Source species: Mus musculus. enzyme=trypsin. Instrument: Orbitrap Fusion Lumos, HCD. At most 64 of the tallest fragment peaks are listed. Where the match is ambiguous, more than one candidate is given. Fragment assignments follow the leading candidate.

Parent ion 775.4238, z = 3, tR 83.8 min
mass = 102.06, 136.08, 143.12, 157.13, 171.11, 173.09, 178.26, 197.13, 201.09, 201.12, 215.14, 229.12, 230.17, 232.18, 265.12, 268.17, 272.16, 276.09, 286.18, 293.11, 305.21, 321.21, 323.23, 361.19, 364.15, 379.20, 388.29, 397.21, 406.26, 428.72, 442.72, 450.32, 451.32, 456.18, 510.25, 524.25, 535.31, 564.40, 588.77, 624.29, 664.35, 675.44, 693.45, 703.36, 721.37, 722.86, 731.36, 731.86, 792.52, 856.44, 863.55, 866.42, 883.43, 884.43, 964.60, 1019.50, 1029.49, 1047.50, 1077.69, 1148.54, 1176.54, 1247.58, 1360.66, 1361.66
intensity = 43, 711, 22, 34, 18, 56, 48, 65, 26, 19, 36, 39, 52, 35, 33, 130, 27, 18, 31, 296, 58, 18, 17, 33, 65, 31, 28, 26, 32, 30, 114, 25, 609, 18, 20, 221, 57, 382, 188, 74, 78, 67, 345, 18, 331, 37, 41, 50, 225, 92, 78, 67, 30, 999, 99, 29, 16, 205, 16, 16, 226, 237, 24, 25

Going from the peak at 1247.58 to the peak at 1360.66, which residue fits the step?
The gap is 113.08, which matches leucine or isoleucine (L/I), residue mass 113.08.

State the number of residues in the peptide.
Peptide length = 15 residues.

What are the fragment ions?
451.32 y1, 564.40 y2, 693.45 y3, 792.52 y4, 863.55 y5, 964.60 y6, 1077.69 y7, 406.26 b1, 535.31 b2, 664.35 b3, 721.37 b4, 884.43 b5, 1047.50 b6, 1176.54 b7, 1247.58 b8, 1360.66 b9, 675.44 y3-H2O, 703.36 b4-H2O, 866.42 b5-H2O, 1029.49 b6-H2O, 856.44 a5, 1019.50 a6, 1148.54 a7, 143.12 int. AV-CO, 171.11 int. AV, 173.09 int. TA, 197.13 int. IT-H2O, 201.09 int. EA, 201.12 int. VE-CO, 215.14 int. IT, 229.12 int. VE, 265.12 int. YE-CO, 268.17 int. AIT-H2O, 272.16 int. TAV, 286.18 int. AIT, 293.11 int. YE, 364.15 int. YEA, 456.18 int. YYE, 102.06 immonium E, 136.08 immonium Y, 305.21 intact tag, 1361.66 b9 13C

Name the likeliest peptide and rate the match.
(tmtpro)-TEEGYYEAITAVELK(tmtpro)
Certainty: firm, 99%

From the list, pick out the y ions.
y1, y2, y3, y4, y5, y6 and y7.

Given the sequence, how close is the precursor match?
Since the calculated m/z is 775.4221, the error works out to +2.2 ppm.

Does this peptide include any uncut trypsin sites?
No missed cleavages.

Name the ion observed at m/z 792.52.
The annotation at m/z 792.52 is y4, which stands for the last 4 residues (VELK), charge 1+.